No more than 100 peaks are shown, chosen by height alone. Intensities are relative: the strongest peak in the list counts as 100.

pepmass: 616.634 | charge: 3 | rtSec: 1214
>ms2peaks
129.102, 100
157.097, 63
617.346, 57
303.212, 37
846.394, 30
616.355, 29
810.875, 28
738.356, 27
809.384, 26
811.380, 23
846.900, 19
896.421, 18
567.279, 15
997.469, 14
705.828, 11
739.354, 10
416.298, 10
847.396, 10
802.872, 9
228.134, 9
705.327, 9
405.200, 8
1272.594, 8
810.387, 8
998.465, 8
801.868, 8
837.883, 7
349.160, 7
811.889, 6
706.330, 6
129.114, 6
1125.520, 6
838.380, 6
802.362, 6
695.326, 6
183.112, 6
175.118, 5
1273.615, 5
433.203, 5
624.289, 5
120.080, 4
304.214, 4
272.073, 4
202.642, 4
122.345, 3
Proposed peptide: GVAPNHFQTSAGNC(triox)LRK
Probability correct: 0.85
Next best: none
Matched intensity: 80% | Protein match: Small ribosomal subunit protein eS19 (rps-19, O18650) | Species: Caenorhabditis elegans | Residues the ladder does not order: G1-V2, P4-N5, G12-N13, R16-K17
Identified fragments: {"120.08": "imm(F)", "129.10": "a2", "129.11": "imm(R)", "157.10": "b2", "228.13": "b3", "303.21": "y2", "304.21": "y2+i", "349.16": "internal-PNH", "405.20": "y7²⁺", "416.30": "y3", "567.28": "y4", "624.29": "internal-PNHFQ", "705.33": "y12²⁺", "705.83": "y12²⁺+i", "706.33": "y12²⁺+2i", "738.36": "y6", "739.35": "y6+i", "801.87": "y14-H2O²⁺", "809.38": "y7", "810.39": "y7+i", "810.88": "y14²⁺", "811.38": "y14²⁺+i", "811.89": "y14²⁺+2i", "837.88": "y15-NH3²⁺", "838.38": "y15-NH3²⁺+i", "846.39": "y15²⁺", "846.90": "y15²⁺+i", "847.40": "y15²⁺+2i", "896.42": "y8", "997.47": "y9", "998.47": "y9+i", "1125.52": "y10", "1272.59": "y11"}

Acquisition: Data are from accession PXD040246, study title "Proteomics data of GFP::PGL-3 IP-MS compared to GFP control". The sample analysed here came from Caenorhabditis elegans. Conditions of this sample: material: embryos; treatment: heat stress (26 °C); extract: GFP-Trap immunoprecipitation. The sample was digested using trypsin. The fragmentation method was HCD, and the measurements were made on Orbitrap Exploris 480.